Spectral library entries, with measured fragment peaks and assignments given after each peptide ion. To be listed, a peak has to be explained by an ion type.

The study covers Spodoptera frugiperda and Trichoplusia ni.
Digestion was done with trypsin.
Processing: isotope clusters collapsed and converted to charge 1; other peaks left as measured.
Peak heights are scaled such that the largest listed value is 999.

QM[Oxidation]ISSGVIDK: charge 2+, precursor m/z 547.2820
129.102 ... 294 y1-H2O
130.086 ... 92 y1-NH3
147.113 ... 533 y1
244.132 ... 74 y2-H2O
259.075 ... 450 b2-NH3
262.140 ... 445 y2
276.105 ... 69 b2
372.159 ... 73 b3-NH3
375.227 ... 296 y3
401.216 ... 265 y8-NH3++
531.319 ... 180 y5
602.268 ... 90 b6-H2O
618.346 ... 324 y6
701.336 ... 209 b7-H2O
705.379 ... 999 y7
818.466 ... 608 y8
929.442 ... 54 b9-H2O
Match probability: 0.99

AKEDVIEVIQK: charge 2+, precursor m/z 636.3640
129.103 ... 999 y1-H2O
130.086 ... 37 y1-NH3
147.113 ... 137 y1
183.113 ... 56 b2-NH3
200.140 ... 268 b2
257.161 ... 118 y2-H2O
258.145 ... 232 y2-NH3
275.171 ... 176 y2
311.171 ... 67 b3-H2O
329.181 ... 161 b3
342.202 ... 116 internal-VIE
344.145 ... 66 internal-EDV
388.255 ... 191 y3
426.202 ... 31 b4-H2O
444.211 ... 90 b4
457.232 ... 79 internal-EDVI
487.325 ... 139 y4
515.280 ... 35 a5
543.283 ... 85 b5
616.366 ... 188 y5
628.364 ... 28 a6
656.365 ... 76 b6
729.450 ... 309 y6
785.405 ... 103 b7
828.517 ... 146 y7
884.469 ... 254 b8
926.523 ... 37 y8-NH3
943.548 ... 439 y8
997.551 ... 82 b9
1054.588 ... 39 y9-H2O
1055.567 ... 35 y9-NH3
1072.589 ... 977 y9
1200.685 ... 384 y10
Match probability: 0.99

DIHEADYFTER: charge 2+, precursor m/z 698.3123
175.119 ... 94 y1
201.124 ... 114 a2
239.115 ... 55 internal-HE-CO
249.098 ... 43 internal-HE-H2O
251.150 ... 36 internal-IH
267.109 ... 158 internal-HE
304.160 ... 14 y2
348.166 ... 109 b3-H2O
366.178 ... 301 b3
380.194 ... 20 internal-IHE
388.183 ... 22 y3-NH3
405.210 ... 22 y3
453.173 ... 49 internal-HEAD
467.225 ... 22 a4
495.220 ... 120 b4
535.252 ... 11 y4-NH3
552.280 ... 50 y4
681.288 ... 59 b6
715.342 ... 341 y5
830.370 ... 207 y6
844.346 ... 25 b7
901.406 ... 698 y7
1012.437 ... 95 y8-H2O
1030.448 ... 954 y8
1149.498 ... 34 y9-H2O
1167.508 ... 999 y9
1280.594 ... 54 y10
1395.617 ... 263 precursor
Match probability: 0.99

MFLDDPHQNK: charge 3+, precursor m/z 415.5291
120.081 ... 999 immonium F
129.103 ... 143 y1-H2O
130.087 ... 71 y1-NH3
147.113 ... 171 y1
251.122 ... 361 a2
261.159 ... 90 y2
279.116 ... 74 b2
344.144 ... 61 internal-LDD
363.179 ... 72 internal-PHQ
371.203 ... 91 y3-H2O
372.190 ... 103 y3-NH3
389.215 ... 72 y3
526.277 ... 193 y4
606.300 ... 72 y5-NH3
623.327 ... 853 y5
853.379 ... 212 y7
Match probability: 0.99